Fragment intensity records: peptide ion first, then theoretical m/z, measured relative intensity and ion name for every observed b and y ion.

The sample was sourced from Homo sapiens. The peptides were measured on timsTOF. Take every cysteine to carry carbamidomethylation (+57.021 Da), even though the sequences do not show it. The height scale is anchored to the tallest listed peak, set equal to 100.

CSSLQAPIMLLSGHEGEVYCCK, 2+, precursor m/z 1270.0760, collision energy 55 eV
448.186  30% b4
576.245  100% b5
647.282  19% b6
729.306  41% y5
857.419  27% b8
858.348  43% y6
915.370  23% y7
1358.681  21% b13

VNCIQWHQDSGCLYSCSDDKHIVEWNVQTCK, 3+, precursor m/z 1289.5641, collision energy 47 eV
408.191  24% y3
536.250  67% y4
771.398  52% y12 2+
801.371  100% b6
828.912  89% y13 2+
1163.551  17% y9
1181.516  66% b9
1276.635  59% y10

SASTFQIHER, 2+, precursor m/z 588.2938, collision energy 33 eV
347.156  80% b4
441.220  85% y3
554.305  60% y4
622.283  69% b6
682.363  55% y5
735.367  23% b7
829.432  73% y6
930.479  100% y7
1001.469  43% b9
1017.511  52% y8

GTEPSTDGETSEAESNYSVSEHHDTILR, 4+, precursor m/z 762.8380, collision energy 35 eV
288.119  70% b3
502.335  78% y4
573.251  17% b6
745.300  52% b8
754.421  49% y6
829.400  61% y14 2+
874.342  100% b9
891.480  44% y7
893.921  74% y15 2+
929.440  75% y16 2+
993.961  48% y17 2+
1020.522  42% y8
1293.655  27% y11

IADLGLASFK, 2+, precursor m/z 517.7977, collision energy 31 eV
294.181  59% y2
300.155  76% b3
381.213  89% y3
413.239  42% b4
452.250  76% y4
470.261  31% b5
565.334  60% y5
622.356  95% y6
654.382  42% b7
735.440  55% y7
850.467  36% y8
921.504  100% y9

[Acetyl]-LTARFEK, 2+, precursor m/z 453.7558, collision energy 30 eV
276.155  14% y2
328.187  12% b3
423.224  18% y3
484.288  100% b4
631.356  93% b5
650.362  9% y5
751.410  12% y6
760.399  70% b6

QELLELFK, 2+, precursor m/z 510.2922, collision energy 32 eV
258.108  100% b2
294.181  96% y2
407.265  66% y3
536.308  44% y4
649.392  74% y5
762.476  83% y6

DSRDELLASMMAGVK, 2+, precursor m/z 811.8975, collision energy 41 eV
374.240  66% y4
474.194  100% b4
505.280  54% y5
603.237  44% b5
636.321  48% y6
716.321  89% b6
723.353  77% y7
794.390  29% y8
829.405  83% b7
900.442  26% b8
987.474  43% b9
1118.515  35% b10
1320.592  43% b12
1377.614  19% b13

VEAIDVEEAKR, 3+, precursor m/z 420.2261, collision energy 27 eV
229.118  39% b2
300.155  54% b3
366.206  44% y6 2+
374.251  41% y3
423.719  56% y7 2+
503.294  71% y4
515.780  48% y9 2+
580.301  26% y10 2+
632.336  100% y5
731.405  61% y6
846.432  39% y7
959.516  45% y8

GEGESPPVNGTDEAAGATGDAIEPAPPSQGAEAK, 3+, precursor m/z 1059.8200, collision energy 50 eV
373.135  13% b4
394.201  23% y8 2+
418.230  17% y4
442.727  79% y9 2+
460.167  28% b5
475.251  26% y5
478.246  25% y10 2+
526.772  74% y11 2+
557.220  24% b6
591.293  21% y12 2+
603.310  18% y6
654.273  17% b7
690.342  5% y7
753.341  42% b8
769.378  15% y16 2+
787.394  18% y8
819.902  18% y17 2+
883.931  23% y19 2+
884.447  100% y9
955.484  19% y10
1052.537  52% y11
1156.038  2% y25 2+
1181.580  18% y12
1294.664  9% y13
1365.701  14% y14

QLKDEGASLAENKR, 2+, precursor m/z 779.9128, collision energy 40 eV
614.314  62% b5
617.337  100% y5
730.421  77% y6
817.453  66% y7
888.490  27% y8
945.511  56% y9
1074.554  49% y10
1317.676  76% y12

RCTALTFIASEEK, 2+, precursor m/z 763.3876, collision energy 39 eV
276.155  80% y2
492.230  100% y4
563.267  48% y5
602.308  25% b5
703.356  89% b6
850.424  31% b7
924.467  52% y8
963.508  79% b8
1034.545  53% b9
1379.662  11% b12